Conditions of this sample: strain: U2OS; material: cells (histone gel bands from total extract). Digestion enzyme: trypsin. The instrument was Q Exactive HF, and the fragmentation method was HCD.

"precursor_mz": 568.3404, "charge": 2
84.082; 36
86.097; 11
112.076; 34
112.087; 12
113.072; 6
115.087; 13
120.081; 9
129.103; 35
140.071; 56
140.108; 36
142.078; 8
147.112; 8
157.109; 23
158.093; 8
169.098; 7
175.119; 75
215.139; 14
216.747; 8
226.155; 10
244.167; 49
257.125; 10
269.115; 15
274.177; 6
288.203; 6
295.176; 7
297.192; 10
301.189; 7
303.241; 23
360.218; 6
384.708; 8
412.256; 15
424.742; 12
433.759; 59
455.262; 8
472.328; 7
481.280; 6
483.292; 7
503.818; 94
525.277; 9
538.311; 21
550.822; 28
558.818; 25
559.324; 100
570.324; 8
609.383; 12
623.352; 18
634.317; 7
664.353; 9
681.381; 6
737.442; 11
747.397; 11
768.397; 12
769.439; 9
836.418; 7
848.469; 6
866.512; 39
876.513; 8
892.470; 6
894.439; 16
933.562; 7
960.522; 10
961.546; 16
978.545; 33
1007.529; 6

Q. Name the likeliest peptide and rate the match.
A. EIRQHK[Propionyl]LR - 90%

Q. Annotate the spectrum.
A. 175.12 is y(1); 288.20 is y(2); 472.33 is y(3); 609.38 is y(4); 737.44 is y(5); 503.82 is y(7)++; 664.35 is b(5); 848.47 is b(6); 424.74 is b(6)++; 961.55 is b(7); 481.28 is b(7)++; 157.11 is y(1)-H2O; 158.09 is y(1)-NH3; 876.51 is y(6)-NH3; 215.14 is a(2); 933.56 is a(7); 86.10 is imm. L/I; 112.09 is imm. R-NH3